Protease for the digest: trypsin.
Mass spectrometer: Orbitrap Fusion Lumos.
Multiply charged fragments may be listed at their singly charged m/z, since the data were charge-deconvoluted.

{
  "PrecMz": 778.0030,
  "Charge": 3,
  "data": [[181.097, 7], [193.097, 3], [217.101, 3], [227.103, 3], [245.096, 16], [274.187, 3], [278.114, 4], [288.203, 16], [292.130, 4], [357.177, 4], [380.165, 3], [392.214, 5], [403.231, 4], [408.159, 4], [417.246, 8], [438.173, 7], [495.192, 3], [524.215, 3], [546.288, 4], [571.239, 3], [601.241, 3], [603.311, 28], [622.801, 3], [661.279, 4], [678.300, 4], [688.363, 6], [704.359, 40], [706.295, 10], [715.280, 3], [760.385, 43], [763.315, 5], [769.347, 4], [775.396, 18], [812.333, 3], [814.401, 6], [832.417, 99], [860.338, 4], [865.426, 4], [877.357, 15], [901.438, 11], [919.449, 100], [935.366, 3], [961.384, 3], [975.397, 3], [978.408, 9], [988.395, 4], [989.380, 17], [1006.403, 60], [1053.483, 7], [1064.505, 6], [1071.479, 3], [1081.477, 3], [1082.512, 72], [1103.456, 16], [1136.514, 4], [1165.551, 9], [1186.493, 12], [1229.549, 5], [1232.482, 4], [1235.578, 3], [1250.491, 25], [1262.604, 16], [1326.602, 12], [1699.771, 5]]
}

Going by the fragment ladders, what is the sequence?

Since the precursor at m/z 778.0030 has charge 3+, its neutral mass is 2330.987 Da.

Start at 19.018 (water plus a proton) and follow the y series from the C-terminus:
y2 288.203: +269.185 = a gap that could be L/I + R
y3 417.246: +129.043 = E
y4 546.288: +129.042 = E
y5 603.311: +57.023 = G
y6 704.359: +101.048 = T
y7 775.396: +71.037 = A
y8 832.417: +57.021 = G
y9 919.449: +87.032 = S
y10 1082.512: +163.063 = Y
y11 1229.549: +147.037 = M(+15.99)
y12 1326.602: +97.053 = P
Taking the last y ion from MH+ leaves 1005.39 = an unread stretch

b ions: N-terminus first, starting mass one proton (1.007):
b ion 292.130: +291.123 = a gap that could be Q + Y
b ion 706.295: +414.165 = an unread stretch
b ion 763.315: +57.020 = G
b ion 877.357: +114.042 = N
b ion 1006.403: +129.046 = E
b ion 1103.456: +97.053 = P
b ion 1250.491: +147.035 = M(+15.99)

These singly charged ions give only part of the sequence: [gap 291.123][gap 414.165]GNEPM[Oxidation]YSGATGEE[gap 269.185].

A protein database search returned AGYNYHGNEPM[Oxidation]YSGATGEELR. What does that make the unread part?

291.123 = AGY (calculated 291.122)
414.165 = NYH (calculated 414.165)
269.185 = LR (calculated 269.185)
Calculated mass 2330.986 Da; observed 2330.987 Da.

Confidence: confident
Fragment matches: [(217.101, "internal PM[Oxidation]-CO"), (227.103, "internal EP"), (245.096, "internal PM[Oxidation]"), (278.114, "internal YN"), (288.203, "y2"), (292.130, "b3"), (408.159, "internal PM[Oxidation]Y"), (417.246, "y3"), (438.173, "internal HGNE"), (495.192, "b9-NH3 2+"), (546.288, "y4"), (603.311, "y5"), (678.300, "a6"), (704.359, "y6"), (706.295, "b6"), (763.315, "b7"), (775.396, "y7"), (814.401, "y8-H2O"), (832.417, "y8"), (860.338, "b8-NH3"), (877.357, "b8"), (901.438, "y9-H2O"), (919.449, "y9"), (978.408, "a9"), (988.395, "b9-H2O"), (989.380, "b9-NH3"), (1006.403, "b9"), (1064.505, "y10-H2O"), (1082.512, "y10"), (1103.456, "b10"), (1165.551, "y11-CH4SO"), (1186.493, "b11-CH4SO"), (1229.549, "y11"), (1232.482, "b11-H2O"), (1250.491, "b11"), (1262.604, "y12-CH4SO"), (1326.602, "y12"), (1699.771, "y16-CH4SO")]